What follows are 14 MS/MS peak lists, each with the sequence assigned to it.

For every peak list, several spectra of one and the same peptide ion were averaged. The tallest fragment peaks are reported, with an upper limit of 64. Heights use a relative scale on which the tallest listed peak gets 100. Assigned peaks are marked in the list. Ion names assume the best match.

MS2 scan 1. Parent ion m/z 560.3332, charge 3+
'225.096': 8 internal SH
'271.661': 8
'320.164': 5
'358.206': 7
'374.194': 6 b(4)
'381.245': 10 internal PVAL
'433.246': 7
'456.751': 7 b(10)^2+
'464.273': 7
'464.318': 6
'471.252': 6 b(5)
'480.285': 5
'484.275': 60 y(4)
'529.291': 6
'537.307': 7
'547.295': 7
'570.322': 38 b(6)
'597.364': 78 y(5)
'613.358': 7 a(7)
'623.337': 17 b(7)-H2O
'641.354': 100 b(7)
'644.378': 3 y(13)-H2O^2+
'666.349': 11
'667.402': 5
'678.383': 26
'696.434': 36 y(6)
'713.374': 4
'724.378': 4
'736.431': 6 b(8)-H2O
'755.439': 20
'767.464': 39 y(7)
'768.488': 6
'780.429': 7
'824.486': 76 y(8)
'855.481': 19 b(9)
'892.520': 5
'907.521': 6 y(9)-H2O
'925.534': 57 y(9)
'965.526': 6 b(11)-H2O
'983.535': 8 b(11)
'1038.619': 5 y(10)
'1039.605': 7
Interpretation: TGSKPVALTGAVLSHIK
P(correct): 99%

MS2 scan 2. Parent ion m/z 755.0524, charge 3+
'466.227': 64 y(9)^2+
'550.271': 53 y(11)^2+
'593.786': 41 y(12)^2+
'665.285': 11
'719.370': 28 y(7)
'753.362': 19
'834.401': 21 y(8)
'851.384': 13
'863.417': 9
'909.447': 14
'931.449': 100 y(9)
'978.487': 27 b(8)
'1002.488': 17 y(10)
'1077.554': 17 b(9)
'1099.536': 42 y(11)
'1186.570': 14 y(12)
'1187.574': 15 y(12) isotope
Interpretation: TLVYIDC(cam)LVSPAPDGSGPVFR
P(correct): 90%

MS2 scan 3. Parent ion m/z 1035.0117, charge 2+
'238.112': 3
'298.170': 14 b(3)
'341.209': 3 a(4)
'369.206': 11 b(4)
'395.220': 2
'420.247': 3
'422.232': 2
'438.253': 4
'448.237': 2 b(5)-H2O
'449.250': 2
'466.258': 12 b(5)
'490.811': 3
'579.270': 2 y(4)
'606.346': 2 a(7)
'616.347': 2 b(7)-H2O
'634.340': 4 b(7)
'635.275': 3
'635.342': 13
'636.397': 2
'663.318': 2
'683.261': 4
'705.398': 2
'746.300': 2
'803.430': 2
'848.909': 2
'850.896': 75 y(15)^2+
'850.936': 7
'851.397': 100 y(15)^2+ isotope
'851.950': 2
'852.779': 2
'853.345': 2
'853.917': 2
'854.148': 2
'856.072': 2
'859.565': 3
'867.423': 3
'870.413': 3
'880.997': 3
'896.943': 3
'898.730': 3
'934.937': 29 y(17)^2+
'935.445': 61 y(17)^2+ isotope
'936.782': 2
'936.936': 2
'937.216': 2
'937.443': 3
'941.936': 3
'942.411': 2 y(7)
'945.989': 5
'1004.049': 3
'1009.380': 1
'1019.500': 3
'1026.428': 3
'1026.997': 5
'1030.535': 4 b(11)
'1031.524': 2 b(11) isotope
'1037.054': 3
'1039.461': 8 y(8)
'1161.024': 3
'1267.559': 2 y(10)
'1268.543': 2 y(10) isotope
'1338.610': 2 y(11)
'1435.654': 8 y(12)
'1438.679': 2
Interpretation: SLPAPPAPAPMPAYEQEFR
P(correct): 99%

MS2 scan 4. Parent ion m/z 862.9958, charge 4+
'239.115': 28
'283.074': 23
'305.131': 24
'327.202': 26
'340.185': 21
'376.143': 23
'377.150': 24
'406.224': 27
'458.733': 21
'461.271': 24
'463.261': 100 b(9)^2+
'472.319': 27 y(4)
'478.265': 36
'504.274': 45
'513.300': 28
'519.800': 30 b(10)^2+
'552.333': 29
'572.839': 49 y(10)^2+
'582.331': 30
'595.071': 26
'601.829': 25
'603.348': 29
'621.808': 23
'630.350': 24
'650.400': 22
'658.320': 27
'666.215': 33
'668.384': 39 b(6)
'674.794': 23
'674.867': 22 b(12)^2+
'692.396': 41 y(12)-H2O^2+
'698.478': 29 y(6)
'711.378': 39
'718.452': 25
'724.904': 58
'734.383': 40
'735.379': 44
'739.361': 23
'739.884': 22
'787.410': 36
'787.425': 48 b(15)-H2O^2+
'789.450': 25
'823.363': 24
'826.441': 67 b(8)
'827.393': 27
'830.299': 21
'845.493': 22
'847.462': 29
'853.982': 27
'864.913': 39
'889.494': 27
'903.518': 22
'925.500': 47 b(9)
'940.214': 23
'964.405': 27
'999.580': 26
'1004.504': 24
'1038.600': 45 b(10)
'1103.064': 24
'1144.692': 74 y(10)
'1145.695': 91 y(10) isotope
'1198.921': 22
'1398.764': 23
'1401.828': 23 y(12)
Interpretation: RPMLVASAVLYFVSGLVMLWAPSVYILLLAR
P(correct): 90%

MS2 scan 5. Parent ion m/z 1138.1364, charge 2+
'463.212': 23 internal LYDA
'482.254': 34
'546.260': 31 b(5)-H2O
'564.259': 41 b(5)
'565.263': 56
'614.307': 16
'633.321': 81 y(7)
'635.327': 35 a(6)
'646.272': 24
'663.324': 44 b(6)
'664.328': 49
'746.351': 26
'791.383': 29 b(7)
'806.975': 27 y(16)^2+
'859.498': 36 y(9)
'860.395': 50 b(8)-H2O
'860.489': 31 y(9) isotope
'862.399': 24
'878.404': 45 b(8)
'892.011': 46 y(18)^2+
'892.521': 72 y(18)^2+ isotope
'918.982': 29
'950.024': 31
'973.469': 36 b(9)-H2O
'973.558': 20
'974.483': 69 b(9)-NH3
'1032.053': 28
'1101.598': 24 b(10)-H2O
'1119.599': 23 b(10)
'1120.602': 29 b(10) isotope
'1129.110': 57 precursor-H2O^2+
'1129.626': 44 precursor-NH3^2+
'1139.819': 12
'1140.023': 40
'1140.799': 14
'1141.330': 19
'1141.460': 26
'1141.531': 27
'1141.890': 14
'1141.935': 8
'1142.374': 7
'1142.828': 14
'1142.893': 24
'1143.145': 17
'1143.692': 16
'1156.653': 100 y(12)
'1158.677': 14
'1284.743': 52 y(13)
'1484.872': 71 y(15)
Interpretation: TLYDAVQSIKPTVLIGTSGVGR
P(correct): 90%
From protein: NADP-dependent malic enzyme, chloroplastic (MOD1, P16243)

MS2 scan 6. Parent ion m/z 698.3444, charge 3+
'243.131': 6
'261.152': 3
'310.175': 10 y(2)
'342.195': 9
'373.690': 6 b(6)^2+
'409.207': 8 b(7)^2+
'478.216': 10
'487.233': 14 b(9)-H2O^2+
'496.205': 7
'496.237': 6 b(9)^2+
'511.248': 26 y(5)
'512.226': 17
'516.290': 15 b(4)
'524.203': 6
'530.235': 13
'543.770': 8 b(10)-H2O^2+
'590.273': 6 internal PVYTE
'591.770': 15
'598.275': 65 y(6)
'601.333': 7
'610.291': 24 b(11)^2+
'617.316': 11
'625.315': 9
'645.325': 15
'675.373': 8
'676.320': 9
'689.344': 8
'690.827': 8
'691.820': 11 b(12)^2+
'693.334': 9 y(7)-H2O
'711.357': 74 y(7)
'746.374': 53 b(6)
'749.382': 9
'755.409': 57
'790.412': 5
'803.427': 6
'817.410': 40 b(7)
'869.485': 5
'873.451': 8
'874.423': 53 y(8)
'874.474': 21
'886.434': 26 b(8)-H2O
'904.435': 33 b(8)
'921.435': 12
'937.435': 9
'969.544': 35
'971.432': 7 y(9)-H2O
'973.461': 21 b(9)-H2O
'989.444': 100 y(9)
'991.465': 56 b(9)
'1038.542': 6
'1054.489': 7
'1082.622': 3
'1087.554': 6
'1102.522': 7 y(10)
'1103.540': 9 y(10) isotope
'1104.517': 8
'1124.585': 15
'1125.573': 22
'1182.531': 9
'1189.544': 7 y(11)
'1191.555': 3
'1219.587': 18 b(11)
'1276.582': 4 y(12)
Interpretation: RPVYTEASSIDYLSGGSYK
P(correct): 99%

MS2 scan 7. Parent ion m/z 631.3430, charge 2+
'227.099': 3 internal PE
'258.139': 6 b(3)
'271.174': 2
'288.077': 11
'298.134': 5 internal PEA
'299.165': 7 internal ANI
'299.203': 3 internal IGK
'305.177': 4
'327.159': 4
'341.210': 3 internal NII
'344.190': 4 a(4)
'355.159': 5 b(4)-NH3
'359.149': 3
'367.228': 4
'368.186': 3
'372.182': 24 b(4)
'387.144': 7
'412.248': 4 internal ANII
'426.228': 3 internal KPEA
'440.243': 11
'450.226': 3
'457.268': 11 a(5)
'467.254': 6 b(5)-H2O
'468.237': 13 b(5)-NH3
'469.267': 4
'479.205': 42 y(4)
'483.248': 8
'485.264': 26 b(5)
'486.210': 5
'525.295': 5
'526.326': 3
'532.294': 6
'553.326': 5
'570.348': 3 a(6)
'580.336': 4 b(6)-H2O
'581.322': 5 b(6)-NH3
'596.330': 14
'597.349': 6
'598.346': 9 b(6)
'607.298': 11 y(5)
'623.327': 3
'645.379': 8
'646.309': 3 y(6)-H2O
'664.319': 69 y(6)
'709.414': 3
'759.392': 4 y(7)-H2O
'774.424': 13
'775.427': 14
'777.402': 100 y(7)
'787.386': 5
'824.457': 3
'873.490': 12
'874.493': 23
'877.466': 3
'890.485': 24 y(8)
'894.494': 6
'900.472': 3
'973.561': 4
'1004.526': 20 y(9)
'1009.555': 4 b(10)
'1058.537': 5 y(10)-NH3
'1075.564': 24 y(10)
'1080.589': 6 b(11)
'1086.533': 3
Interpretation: SVANIIGKPEAY
P(correct): 99%

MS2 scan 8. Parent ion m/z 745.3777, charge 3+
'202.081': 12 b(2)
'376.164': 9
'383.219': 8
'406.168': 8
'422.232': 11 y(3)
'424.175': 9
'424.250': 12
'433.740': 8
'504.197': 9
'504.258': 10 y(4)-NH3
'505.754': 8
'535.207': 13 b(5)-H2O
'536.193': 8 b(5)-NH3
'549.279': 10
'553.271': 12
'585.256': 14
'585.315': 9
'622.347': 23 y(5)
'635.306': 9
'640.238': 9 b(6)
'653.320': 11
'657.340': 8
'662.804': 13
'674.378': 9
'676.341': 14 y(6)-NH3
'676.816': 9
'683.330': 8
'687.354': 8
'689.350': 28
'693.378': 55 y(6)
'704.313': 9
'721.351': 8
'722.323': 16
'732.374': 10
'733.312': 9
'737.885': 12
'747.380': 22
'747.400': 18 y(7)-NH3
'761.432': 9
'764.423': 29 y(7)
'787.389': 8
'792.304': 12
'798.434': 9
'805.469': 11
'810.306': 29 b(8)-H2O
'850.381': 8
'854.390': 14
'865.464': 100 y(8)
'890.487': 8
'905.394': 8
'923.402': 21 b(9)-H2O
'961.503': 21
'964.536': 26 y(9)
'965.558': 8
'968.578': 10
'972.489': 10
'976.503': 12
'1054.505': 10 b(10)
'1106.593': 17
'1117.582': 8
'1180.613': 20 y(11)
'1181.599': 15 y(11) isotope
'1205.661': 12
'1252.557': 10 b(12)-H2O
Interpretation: SNSYTSSTILDTVTAATVQFK
P(correct): 90%

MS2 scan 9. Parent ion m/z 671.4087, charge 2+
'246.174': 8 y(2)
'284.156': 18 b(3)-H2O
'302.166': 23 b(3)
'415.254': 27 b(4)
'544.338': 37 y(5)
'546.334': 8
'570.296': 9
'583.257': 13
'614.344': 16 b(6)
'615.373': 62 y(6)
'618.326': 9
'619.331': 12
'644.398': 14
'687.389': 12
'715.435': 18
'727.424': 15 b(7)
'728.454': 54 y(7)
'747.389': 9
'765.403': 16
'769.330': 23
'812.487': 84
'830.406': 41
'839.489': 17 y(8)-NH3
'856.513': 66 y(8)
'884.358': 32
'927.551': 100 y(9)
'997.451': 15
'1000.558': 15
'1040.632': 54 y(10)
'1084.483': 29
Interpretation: STIIAQLAGQIVK
P(correct): 99%

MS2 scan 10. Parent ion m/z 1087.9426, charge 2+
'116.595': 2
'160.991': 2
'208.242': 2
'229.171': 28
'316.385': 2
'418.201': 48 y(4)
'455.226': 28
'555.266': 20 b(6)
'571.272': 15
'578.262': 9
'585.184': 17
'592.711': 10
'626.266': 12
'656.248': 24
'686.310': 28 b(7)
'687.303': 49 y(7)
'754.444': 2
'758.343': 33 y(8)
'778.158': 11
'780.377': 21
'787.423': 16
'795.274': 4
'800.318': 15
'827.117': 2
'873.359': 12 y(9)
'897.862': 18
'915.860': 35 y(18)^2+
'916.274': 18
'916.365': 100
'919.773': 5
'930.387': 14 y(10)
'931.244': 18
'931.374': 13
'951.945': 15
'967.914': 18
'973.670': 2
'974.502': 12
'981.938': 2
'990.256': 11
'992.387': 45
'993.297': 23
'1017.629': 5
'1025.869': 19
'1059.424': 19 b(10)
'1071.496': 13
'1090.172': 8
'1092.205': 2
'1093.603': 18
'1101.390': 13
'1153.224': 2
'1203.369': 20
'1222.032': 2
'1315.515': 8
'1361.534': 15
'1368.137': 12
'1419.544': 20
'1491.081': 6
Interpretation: SGEAPIMEEDGEGDAPGDDAGR
P(correct): 90%

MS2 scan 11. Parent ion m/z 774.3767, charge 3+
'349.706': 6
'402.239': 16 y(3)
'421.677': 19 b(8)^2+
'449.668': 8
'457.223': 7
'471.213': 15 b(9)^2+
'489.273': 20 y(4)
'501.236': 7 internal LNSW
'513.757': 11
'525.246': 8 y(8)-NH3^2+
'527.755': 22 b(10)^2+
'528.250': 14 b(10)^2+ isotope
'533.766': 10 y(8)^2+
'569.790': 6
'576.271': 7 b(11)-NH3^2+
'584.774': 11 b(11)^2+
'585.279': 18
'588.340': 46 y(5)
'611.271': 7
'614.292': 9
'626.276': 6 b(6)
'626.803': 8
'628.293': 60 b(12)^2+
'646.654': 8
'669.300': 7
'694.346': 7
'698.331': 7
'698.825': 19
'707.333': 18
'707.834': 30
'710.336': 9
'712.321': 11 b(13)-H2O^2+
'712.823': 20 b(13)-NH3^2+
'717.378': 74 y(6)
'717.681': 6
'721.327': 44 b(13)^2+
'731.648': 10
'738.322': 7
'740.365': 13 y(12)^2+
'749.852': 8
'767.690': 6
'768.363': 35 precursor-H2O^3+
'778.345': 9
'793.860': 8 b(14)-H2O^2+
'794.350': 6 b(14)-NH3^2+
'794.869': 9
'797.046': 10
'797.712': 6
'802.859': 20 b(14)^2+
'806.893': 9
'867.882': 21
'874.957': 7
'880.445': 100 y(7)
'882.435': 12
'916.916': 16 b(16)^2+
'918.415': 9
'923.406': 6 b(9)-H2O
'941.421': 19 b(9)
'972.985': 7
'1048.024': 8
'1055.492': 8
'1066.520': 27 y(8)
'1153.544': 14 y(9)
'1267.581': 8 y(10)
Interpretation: SGTDKHESVLNSWYEVSNLR
P(correct): 99%

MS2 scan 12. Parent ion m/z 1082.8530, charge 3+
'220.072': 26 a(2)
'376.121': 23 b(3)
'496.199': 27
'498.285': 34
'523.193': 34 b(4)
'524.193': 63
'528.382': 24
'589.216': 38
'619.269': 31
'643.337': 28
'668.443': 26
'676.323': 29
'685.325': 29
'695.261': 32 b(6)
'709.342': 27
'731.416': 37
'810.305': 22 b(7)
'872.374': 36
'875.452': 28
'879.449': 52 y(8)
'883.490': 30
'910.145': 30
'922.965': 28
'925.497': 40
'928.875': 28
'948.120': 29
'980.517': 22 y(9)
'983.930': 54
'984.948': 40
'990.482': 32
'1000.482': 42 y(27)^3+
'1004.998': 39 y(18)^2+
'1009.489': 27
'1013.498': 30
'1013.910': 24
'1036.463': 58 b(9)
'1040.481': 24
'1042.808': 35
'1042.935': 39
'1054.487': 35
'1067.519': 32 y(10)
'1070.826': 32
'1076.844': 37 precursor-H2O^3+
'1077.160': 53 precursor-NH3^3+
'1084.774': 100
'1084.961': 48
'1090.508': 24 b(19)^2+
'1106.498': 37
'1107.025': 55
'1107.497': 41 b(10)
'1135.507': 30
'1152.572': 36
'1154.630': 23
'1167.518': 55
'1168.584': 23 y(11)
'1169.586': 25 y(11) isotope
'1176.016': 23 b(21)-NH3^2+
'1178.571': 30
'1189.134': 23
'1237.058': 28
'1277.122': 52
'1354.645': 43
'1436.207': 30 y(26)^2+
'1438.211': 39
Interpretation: SC(cam)QFTADLIAMNHTDFIITSTFQEIAGSK
P(correct): 90%
From protein: Sucrose synthase 1 (SH-1, P04712)

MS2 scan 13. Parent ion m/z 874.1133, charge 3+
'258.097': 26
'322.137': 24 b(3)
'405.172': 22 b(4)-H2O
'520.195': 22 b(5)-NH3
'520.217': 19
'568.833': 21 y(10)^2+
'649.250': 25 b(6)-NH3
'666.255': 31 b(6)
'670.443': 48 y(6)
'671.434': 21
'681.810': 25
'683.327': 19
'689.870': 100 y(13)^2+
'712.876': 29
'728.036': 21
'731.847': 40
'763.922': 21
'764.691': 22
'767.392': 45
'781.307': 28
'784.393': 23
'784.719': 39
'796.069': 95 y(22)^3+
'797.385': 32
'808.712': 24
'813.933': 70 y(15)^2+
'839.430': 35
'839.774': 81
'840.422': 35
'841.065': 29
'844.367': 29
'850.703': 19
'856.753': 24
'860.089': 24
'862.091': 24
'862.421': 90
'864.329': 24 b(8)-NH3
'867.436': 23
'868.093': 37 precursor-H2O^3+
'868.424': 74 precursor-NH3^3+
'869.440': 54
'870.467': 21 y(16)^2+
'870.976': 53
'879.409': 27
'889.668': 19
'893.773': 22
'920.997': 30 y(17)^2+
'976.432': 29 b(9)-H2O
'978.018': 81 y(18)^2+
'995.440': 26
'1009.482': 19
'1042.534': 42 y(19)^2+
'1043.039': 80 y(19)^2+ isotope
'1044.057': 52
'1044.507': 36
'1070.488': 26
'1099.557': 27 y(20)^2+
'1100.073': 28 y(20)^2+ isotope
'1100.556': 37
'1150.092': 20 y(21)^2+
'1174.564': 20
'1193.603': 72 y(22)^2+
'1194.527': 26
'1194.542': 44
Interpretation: SFSTNENTLTFGGQHTLDPLTVLK
P(correct): 90%

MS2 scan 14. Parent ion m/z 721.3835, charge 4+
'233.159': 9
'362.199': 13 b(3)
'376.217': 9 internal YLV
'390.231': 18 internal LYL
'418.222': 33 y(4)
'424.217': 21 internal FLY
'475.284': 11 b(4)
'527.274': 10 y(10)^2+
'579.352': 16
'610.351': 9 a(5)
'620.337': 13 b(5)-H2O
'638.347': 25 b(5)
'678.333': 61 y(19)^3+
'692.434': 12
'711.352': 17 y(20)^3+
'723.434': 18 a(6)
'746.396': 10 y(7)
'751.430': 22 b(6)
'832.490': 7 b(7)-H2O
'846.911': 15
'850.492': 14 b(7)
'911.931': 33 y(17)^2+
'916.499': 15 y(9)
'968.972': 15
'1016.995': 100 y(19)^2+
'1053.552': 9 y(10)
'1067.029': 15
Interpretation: TLFLYLVPIMDDSAHLHGITNIPSSK
P(correct): 90%

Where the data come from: The sample comes from Zea mays. Fragmented using CID.